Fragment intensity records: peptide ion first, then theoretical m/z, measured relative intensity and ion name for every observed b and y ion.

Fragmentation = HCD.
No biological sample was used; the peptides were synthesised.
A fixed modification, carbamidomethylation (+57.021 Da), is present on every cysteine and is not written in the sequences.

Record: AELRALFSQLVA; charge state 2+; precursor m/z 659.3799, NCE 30
189.123=0.290 (y2)
201.087=0.070 (b2)
302.207=0.030 (y3)
314.171=0.020 (b3)
401.235=0.110 (b7^2+)
444.751=0.110 (b8^2+)
470.272=0.040 (b4)
508.780=0.370 (b9^2+)
541.309=0.030 (b5)
565.322=0.260 (b10^2+)
654.393=0.200 (b6)
801.462=0.260 (b7)
888.494=0.100 (b8)
1016.552=1.000 (b9)
1129.636=0.660 (b10)

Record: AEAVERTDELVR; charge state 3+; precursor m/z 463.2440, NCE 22
201.087=0.180 (b2)
272.124=0.040 (b3)
444.749=0.020 (y7^2+)
509.270=0.100 (y8^2+)
516.314=0.010 (y4)
558.804=0.160 (y9^2+)
594.323=1.000 (y10^2+)
658.844=0.120 (y11^2+)

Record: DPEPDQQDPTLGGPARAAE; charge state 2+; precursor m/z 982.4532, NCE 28
213.087=0.230 (b2)
342.130=0.280 (b3)
439.182=0.030 (b4)
446.236=0.060 (y4)
520.280=0.020 (y11^2+)
554.209=0.060 (b5)
614.326=0.100 (y6)
671.347=0.130 (y7)
682.268=0.080 (b6)
705.852=0.030 (y14^2+)
728.369=0.430 (y8)
810.326=0.120 (b7)
811.892=1.000 (y16^2+)
837.890=0.040 (b16^2+)
841.453=0.120 (y9)
873.408=0.040 (b17^2+)
876.413=0.040 (y17^2+)
908.927=0.060 (b18^2+)
924.940=0.070 (y18^2+)
925.353=0.150 (b8)
942.500=0.040 (y10)
1039.553=0.830 (y11)
1123.454=0.010 (b10)
1154.580=0.220 (y12)
1236.538=0.030 (b11)
1282.639=0.110 (y13)
1410.697=0.060 (y14)
1525.724=0.040 (y15)
1622.777=0.220 (y16)
1751.819=0.020 (y17)

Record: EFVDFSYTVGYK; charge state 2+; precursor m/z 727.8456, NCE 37
147.113=0.320 (y1)
277.118=0.620 (b2)
310.176=0.290 (y2)
367.198=1.000 (y3)
376.187=0.030 (b3)
466.266=0.540 (y4)
491.214=0.030 (b4)
567.314=0.430 (y5)
730.377=0.260 (y6)
817.409=0.400 (y7)
964.477=0.210 (y8)
1079.504=0.300 (y9)
1178.573=0.090 (y10)